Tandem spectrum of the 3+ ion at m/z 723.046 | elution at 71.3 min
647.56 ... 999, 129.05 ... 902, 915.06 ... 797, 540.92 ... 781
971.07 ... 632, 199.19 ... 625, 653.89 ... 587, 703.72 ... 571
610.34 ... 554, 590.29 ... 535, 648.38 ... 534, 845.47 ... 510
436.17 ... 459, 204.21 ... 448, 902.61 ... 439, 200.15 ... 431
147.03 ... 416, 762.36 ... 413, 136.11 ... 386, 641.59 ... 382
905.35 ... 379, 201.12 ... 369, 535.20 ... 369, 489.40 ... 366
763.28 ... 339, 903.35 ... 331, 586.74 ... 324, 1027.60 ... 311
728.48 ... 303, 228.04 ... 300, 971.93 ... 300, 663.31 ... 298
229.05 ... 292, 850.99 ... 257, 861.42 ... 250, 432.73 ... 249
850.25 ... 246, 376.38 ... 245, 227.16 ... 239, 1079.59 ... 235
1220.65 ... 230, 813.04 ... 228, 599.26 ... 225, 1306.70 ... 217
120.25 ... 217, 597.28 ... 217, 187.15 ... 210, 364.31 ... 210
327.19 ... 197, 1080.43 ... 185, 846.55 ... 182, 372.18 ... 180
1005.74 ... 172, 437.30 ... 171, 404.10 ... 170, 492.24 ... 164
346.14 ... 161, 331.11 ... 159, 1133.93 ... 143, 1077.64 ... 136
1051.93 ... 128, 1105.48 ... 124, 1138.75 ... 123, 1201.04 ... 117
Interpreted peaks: 147.03 y1 +K, 204.21 y2 +G, 436.17 y4 +CE, 535.20 y5 +V, 663.31 y6 +Q, 762.36 y7 +V, 861.42 y8 +V, 1077.64 y10 +TD, 902.61 y16^2, 971.07 y17^2 +H, 1027.60 y18^2 +L, 227.16 b2 +LL, 364.31 b3 +H, 1306.70 b11, 703.72 b12^2 +V, 129.05 y1-H2O, 187.15 y2-NH3, 346.14 b3-H2O, 199.19 a2, 437.30 y4 iso1
Best candidate: LLHDVRQDLTDVVQVCEGK (near certain)
PTMs: none
Monoisotopic mass: 2166.1103 Da
Matched intensity: 35%
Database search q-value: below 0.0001
Observed mass: 2166.116 Da

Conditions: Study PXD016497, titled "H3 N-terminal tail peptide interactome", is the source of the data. The sample under study is from Xenopus laevis. Experimental condition: material: egg extract; extract: biotinylated H3.3 N-terminal tail peptide pull-down, streptavidin beads. Digestion enzyme: trypsin. Setup: Orbitrap Fusion, HCD. Expect fragment mass errors of up to 0.5 m/z.